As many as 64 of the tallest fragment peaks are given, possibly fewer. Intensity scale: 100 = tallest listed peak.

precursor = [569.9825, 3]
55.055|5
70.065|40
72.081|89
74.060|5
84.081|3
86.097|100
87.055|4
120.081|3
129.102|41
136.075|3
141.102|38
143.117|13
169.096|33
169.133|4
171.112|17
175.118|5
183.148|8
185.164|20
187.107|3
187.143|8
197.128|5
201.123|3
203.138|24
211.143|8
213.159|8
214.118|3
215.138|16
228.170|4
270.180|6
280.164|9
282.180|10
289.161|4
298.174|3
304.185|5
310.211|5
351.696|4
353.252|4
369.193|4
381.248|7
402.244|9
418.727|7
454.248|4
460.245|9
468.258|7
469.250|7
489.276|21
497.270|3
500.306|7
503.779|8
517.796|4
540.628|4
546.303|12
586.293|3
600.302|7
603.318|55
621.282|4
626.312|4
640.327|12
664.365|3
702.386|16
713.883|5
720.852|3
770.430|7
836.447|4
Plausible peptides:
1) APLVKPGEDVVNSLNR (very high, 99%)
PTMs: none
Calculated mass: 1706.9315 Da
Protein: Inositol-3-phosphate synthase (INO1, J9VYL3)
Protein positions: 515-530
Residues whose order the peaks leave open: P6-D9
Peak assignments: 175.118 is y1; 289.161 is y2; 402.244 is y3; 489.276 is y4; 603.318 is y5; 702.386 is y6; 351.696 is y6++; 600.302 is y11++; 713.883 is y13++; 770.430 is y14++; 546.303 is y15+++; 169.096 is b2; 282.180 is b3; 381.248 is b4; 454.248 is b9++; 503.779 is b10++; 586.293 is y5-NH3; 141.102 is a2; 353.252 is a4; 183.148 is internal-PL-CO; 185.164 is internal-LV-CO; 201.123 is internal-SL; 211.143 is internal-PL; 213.159 is internal-LV; 214.118 is internal-VN; 228.170 is internal-VK; 310.211 is internal-PLV; 70.065 is imm(P); 72.081 is imm(V); 84.081 is imm(K-NH3); 86.097 is imm(L/I); 87.055 is imm(N)

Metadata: The origin of the sample is Cryptococcus neoformans VNI. Recorded for this sample: strain: clinical isolate 2807 (VNI); material: cytoplasmic protein extract of yeast cells; medium: minimal medium. The digest was prepared with trypsin. Run on Q Exactive HF.